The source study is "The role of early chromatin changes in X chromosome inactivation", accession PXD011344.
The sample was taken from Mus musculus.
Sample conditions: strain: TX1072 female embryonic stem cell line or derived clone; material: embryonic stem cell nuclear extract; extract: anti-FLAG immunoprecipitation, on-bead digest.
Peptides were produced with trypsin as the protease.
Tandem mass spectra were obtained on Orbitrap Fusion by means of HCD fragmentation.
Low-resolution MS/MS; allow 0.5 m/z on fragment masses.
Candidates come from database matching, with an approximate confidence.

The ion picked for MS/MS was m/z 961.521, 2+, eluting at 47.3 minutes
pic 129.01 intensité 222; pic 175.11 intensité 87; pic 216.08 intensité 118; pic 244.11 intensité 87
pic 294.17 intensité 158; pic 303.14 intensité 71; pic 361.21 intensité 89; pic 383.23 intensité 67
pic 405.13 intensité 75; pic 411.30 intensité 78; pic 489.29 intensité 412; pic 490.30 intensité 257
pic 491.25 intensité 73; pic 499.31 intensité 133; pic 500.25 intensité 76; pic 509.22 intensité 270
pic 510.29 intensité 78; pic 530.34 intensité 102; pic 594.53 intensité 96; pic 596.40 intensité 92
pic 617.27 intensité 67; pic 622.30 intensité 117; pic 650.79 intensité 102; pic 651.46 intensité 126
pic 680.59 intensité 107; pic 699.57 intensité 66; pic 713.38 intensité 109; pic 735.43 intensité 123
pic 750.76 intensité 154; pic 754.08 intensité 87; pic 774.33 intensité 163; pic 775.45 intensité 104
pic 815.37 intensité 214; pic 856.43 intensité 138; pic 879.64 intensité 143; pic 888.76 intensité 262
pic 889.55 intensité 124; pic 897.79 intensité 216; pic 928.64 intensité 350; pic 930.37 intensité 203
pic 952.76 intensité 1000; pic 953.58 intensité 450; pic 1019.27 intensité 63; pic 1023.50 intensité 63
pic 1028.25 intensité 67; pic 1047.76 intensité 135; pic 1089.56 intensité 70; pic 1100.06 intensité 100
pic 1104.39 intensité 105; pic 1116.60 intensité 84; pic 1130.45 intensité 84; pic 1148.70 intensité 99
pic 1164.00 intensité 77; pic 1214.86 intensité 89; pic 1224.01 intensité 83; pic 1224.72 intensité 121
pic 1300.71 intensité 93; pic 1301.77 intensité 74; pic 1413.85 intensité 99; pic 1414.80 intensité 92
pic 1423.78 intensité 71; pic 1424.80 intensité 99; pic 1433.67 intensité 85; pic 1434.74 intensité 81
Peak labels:
- 294.17: y2
- 509.22: y4
- 622.30: y5
- 735.43: y6
- 1148.70: y10
- 530.34: b5
- 774.33: b7
- 1116.60: b10
- 1300.71: b12
- 650.79: b12++
- 1413.85: b13
- 129.01: y1-H2O
- 405.13: y3-NH3
- 952.76: p-H2O++
- 510.29: y4 isotope
- 775.45: b7 isotope
- 1301.77: b12 isotope
- 1414.80: b13 isotope
Candidates:
1. KGTSREDQTLALLSQFK - confident
PTMs: none
Formula: C83H140N24O28
Calculated mass: 1921.0269 Da
Backbone bonds with an ion: 7 of 16